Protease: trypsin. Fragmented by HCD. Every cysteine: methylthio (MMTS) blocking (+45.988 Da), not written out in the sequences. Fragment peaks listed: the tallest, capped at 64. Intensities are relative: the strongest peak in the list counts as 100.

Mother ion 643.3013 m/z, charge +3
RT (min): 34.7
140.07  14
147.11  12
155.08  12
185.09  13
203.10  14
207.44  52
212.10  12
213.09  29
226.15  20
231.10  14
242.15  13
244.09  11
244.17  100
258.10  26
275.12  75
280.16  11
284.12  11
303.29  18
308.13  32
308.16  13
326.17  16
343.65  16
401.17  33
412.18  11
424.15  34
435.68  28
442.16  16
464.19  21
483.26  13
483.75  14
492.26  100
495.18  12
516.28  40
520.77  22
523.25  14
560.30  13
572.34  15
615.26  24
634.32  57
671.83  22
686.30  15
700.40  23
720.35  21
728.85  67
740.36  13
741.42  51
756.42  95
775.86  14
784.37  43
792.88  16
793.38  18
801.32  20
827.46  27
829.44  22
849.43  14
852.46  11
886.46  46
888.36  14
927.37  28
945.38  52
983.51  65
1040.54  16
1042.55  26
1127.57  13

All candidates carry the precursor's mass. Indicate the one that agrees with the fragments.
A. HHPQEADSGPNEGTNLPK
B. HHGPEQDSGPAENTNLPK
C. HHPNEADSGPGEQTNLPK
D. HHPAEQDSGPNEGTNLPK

It is C, HHPNEADSGPGEQTNLPK.

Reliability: near certain
Peak assignments:
y1	147.11
y2	244.17
y5	572.34
y6	700.40
y7	829.44
y8	886.46
y9	983.51
y9^2	492.26
y10	1040.54
y10^2	520.77
y11	1127.57
b2	275.12
b5	615.26
b5^2	308.13
b6	686.30
b6^2	343.65
b7	801.32
b7^2	401.17
b8	888.36
b9	945.38
y2-18	226.15
y9-18^2	483.26
y9-17^2	483.75
b8-18^2	435.68
b9-18	927.37
b9-18^2	464.19
internal GP	155.08
internal PN	212.10
internal PGE	284.12
internal PNEA	412.18
Probable co-eluting peptide: QDGGTAPVAASSPK, 2+, precursor 643.32. Ions: b2 244.09, y6 560.30, y8 756.42, y9 827.46, y12 1042.55